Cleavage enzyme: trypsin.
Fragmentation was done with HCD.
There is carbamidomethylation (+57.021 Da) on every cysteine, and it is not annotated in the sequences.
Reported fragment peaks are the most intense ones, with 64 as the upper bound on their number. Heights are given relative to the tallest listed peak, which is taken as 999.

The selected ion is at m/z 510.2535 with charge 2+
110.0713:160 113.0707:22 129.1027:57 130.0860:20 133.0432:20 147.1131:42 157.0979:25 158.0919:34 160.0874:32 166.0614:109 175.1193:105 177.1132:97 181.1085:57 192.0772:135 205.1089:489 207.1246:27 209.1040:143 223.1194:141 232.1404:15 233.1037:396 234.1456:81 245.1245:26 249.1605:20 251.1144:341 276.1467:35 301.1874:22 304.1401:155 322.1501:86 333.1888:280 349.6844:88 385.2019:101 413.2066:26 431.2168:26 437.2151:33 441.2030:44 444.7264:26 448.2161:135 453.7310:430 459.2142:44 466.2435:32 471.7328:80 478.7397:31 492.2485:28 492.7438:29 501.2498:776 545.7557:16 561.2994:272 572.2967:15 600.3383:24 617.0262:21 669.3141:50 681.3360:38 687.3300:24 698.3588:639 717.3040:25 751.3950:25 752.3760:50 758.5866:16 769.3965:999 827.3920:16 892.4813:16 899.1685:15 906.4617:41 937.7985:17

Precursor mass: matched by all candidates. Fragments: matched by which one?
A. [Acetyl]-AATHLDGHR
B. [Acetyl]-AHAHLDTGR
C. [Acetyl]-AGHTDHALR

B, [Acetyl]-AHAHLDTGR. Looking at matched b and y ions, we get 3 for A, 15 for B and 3 for C.

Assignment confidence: very high
Matched peaks:
110.0713 imm H
158.0919 y1-NH3
175.1193 y1
181.1085 int(HA-CO)
209.1040 int(HA)
223.1194 a2
232.1404 y2
233.1037 b2-H2O
251.1144 b2
304.1401 b3-H2O
322.1501 b3
333.1888 y3
349.6844 y6++
385.2019 y7++
431.2168 a4
437.2151 int(AHLD)
441.2030 b4-H2O
444.7264 y8-H2O++
448.2161 y4
453.7310 y8++
459.2142 b4
501.2498 precursor-H2O++
561.2994 y5
572.2967 b5
669.3141 b6-H2O
681.3360 y6-NH3
698.3588 y6
752.3760 y7-NH3
769.3965 y7
906.4617 y8